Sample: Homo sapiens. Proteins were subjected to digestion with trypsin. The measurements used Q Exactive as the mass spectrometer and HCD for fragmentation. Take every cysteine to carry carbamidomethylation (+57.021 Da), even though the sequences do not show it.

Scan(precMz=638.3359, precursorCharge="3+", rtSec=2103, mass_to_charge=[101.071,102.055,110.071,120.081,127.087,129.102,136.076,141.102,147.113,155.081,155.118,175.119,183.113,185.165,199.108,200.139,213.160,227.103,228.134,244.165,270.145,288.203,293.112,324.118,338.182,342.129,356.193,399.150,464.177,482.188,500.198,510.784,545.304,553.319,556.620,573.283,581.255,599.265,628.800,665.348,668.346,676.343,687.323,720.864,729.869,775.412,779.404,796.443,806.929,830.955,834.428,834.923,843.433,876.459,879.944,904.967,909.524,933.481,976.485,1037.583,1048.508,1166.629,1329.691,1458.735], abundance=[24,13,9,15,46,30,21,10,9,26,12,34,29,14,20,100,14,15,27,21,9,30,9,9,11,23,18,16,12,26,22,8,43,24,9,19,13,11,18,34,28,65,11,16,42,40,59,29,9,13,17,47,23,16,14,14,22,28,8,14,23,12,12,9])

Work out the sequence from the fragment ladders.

Since the precursor at m/z 638.3359 has charge 3+, its neutral mass is 1911.986 Da.

Series: y; read from: C-terminus; start: water plus a proton (19.018):
y1 175.119: +156.101 = R
y2 288.203: +113.084 = L/I
y4 553.319: +265.116 = perhaps H + Q (order unknown)
y5 668.346: +115.027 = D
y6 796.443: +128.097 = K
y7 909.524: +113.081 = L/I
y8 1037.583: +128.059 = Q
y9 1166.629: +129.046 = E
y10 1329.691: +163.062 = Y
y11 1458.735: +129.044 = E
Remaining mass between the last y ion and MH+: 454.26 = a stretch that the mass alone does not identify

b ladder as read from the N-terminus, with a proton (1.007) as the base:
b2 228.134: +227.127 = perhaps A + R, or L/I + N, or Q + V (order unknown)
b3 356.193: +128.059 = Q

Between the cleavages of b 356.193 and y 1458.735, by the precursor mass: 99.07 = V

What the steps support is <gap 227.127>QVEYEQLKD<gap 265.116>LR; they leave the rest open. Mass does not tell L from I, so L stands for either.

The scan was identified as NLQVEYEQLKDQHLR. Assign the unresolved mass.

NL weighs 227.127, for the gap of 227.127.
QH weighs 265.117, for the gap of 265.116.
Whole peptide: calculated 1911.980 Da, measured 1911.986.

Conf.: high
Annotated peaks: 101.071 [Imm-Q]; 102.055 [Imm-E]; 110.071 [Imm-H]; 136.076 [Imm-Y]; 175.119 [y1]; 200.139 [a2]; 228.134 [b2]; 288.203 [y2]; 293.112 [internal-EY]; 338.182 [b3-18]; 356.193 [b3]; 510.784 [y8-17^2+]; 553.319 [y4]; 665.348 [y10^2+]; 668.346 [y5]; 720.864 [y11-18^2+]; 729.869 [y11^2+]; 779.404 [y12^2+]; 796.443 [y6]; 834.428 [y13-18^2+]; 834.923 [y13-17^2+]; 843.433 [y13^2+]; 909.524 [y7]; 1037.583 [y8]; 1166.629 [y9]; 1329.691 [y10]; 1458.735 [y11]